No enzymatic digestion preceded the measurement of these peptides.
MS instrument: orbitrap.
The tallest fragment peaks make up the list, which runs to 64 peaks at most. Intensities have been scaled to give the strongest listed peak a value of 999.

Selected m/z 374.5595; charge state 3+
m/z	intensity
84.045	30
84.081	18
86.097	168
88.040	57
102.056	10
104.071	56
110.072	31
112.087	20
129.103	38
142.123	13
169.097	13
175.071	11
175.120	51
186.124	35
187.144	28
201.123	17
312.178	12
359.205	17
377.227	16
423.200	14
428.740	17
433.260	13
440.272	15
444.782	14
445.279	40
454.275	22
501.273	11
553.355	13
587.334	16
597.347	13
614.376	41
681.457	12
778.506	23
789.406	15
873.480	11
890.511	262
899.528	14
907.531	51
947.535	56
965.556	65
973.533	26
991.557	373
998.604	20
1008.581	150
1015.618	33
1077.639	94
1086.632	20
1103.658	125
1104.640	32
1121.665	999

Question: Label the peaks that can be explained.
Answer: y1+ at 175.12; y5+ at 614.38; y7+ at 907.53; y7++ at 454.28; y8+ at 1008.58; y5-NH3+ at 597.35; y6-NH3++ at 377.23; y7-NH3+ at 890.51; y8-NH3+ at 991.56; b5-H2O+ at 587.33; a2+ at 187.14; prec+ at 1121.67; Imm-L/I at 86.10; Imm-H at 110.07; Imm-R-NH3 at 112.09

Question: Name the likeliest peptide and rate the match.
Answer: ITHRPRVSR
Assignment confidence: fairly confident, 95%

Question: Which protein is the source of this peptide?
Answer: Immunoglobulin mu Fc receptor (FCMR, O60667), residues 184 to 192.